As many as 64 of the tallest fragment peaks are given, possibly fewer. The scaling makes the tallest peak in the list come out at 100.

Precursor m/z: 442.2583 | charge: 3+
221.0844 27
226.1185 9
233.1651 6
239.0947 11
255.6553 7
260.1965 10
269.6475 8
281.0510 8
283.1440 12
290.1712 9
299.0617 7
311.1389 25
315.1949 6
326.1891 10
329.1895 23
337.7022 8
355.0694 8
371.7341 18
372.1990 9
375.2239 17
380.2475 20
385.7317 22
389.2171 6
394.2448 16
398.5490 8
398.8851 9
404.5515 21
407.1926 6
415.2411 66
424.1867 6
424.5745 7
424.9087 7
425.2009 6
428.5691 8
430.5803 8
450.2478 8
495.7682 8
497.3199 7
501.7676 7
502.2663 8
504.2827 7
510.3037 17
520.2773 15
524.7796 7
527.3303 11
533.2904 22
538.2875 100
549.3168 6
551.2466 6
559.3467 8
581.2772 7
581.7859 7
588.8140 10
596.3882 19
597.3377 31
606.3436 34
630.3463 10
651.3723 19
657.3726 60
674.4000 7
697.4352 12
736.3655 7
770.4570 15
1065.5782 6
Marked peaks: [(260.1965, "y2 +KL"), (375.2239, "y3 +D"), (538.2875, "y4 +Y"), (269.6475, "y4(2+)"), (651.3723, "y5 +L"), (326.1891, "y5(2+)"), (527.3303, "b4"), (674.4000, "b5 +F"), (337.7022, "b5(2+)"), (394.2448, "b6(2+) +L"), (1065.5782, "b8 +YD"), (533.2904, "b8(2+)"), (597.3377, "b9(2+) +K"), (520.2773, "y4-H2O"), (510.3037, "b4-NH3"), (255.6553, "b4-NH3(2+)"), (657.3726, "b5-NH3"), (329.1895, "b5-NH3(2+)"), (770.4570, "b6-NH3"), (385.7317, "b6-NH3(2+)"), (524.7796, "b8-NH3(2+)"), (407.1926, "internal-YDK")]
Suggested sequence: KRLEFLYDKL
Confidence in the match: 0.99
Alternatives: none
Molecular formula: C63H101N15O16 | Calculated mass: 1323.7551 Da | Precursor mass error: -1.5 ppm | Explained intensity: 47% | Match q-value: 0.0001 | Source protein: Protein transport protein Sec31A (SEC31A, O94979) | Precursor neutral mass: 1323.753 Da

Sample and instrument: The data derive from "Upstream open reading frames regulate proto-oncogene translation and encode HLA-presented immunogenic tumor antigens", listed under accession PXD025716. Origin (species): Homo sapiens. These peptides were analyzed without prior protease digestion. Acquired with CID fragmentation.